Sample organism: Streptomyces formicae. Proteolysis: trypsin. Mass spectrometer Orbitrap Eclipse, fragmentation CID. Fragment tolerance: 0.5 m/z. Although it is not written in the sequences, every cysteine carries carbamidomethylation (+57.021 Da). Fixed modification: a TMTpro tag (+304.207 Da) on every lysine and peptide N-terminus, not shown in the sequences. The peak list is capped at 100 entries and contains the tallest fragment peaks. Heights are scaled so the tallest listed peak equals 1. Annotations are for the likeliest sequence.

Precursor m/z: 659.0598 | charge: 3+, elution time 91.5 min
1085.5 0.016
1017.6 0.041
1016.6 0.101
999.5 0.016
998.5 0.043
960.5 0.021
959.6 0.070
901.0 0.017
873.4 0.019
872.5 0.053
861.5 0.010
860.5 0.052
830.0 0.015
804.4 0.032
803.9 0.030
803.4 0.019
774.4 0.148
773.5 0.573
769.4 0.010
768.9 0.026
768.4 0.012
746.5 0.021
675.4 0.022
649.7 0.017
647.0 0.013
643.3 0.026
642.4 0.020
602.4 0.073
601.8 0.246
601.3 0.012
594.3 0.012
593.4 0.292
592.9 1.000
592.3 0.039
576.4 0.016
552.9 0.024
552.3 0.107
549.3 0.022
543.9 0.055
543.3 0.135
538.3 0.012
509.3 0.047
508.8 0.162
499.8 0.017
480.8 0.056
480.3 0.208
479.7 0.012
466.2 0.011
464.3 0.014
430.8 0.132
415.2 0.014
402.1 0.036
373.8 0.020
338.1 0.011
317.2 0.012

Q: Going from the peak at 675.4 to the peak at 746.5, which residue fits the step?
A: The spacing comes out at 71.1. That corresponds to alanine (A), residue mass 71.0.

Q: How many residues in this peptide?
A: The peptide is 18 residues long.

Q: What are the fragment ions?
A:
m/z 430.8: b7^2+
m/z 480.3: y9^2+
m/z 508.8: y10^2+ or b9^2+
m/z 543.3: b10-H2O^2+
m/z 549.3: y11-H2O^2+
m/z 552.3: b10^2+
m/z 592.9: b11-H2O^2+
m/z 601.8: b11^2+
m/z 643.3: y6-NH3
m/z 675.4: b4
m/z 746.5: b5
m/z 773.5: y7
m/z 774.4: y7 isotope
m/z 860.5: b7
m/z 861.5: b7 isotope
m/z 872.5: y8
m/z 873.4: y8 isotope
m/z 1016.6: y10 or b9

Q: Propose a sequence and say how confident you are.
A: {"TAVVAGGVGSVLPVFAAR": "99%"}

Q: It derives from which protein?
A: 4-aminobutyrate aminotransferase (KY5_5831c, A0A291QGL1), residues 27 to 44.

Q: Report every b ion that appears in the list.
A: b4, b5, b7, b10 and b11.